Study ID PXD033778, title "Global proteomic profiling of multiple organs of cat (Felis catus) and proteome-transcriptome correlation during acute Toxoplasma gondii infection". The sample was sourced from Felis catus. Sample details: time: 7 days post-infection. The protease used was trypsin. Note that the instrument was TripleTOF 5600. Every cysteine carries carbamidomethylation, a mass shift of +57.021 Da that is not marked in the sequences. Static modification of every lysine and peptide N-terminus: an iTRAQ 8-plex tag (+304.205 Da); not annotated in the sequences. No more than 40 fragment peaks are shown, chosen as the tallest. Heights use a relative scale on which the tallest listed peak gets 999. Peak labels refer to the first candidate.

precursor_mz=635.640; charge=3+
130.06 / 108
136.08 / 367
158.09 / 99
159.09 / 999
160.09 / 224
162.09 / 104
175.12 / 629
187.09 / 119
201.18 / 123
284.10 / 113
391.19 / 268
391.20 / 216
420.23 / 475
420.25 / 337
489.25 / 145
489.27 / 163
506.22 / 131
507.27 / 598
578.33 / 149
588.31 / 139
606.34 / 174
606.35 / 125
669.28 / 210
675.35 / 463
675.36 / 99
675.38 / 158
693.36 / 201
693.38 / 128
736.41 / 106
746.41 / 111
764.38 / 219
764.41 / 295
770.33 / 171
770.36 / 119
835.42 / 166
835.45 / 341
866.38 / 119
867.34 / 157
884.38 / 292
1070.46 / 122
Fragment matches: Y immonium at 136.08, y1-NH3 at 158.09, W immonium at 159.09, y1 at 175.12, y3 at 391.19, b1 at 420.23, b2-H2O at 489.27, y4 at 506.22, b2 at 507.27, a3 at 578.33, b3 at 606.34, y5 at 669.28, b4-H2O at 675.36, b4 at 693.38, a5 at 736.41, b5-H2O at 746.41, b5 at 764.41, y6 at 770.33, b6 at 835.45, y7-H2O at 866.38, y7-NH3 at 867.34, y7 at 884.38, y8 at 1070.46
Possible sequences:
1) DSVSAAWNTYDTDR, probability 90%
Molecular formula: C74[13C]7H121N22[15N]O30 | Calculated mass: 1903.8855 Da | Matched intensity: 67% | Bonds covered: 12 of 13 | From protein: EF-hand domain-containing protein (RCN3, A0ABI7ZP81) | Location: 116-129 | Organism: Felis catus | Residues the ladder does not order: T12-D13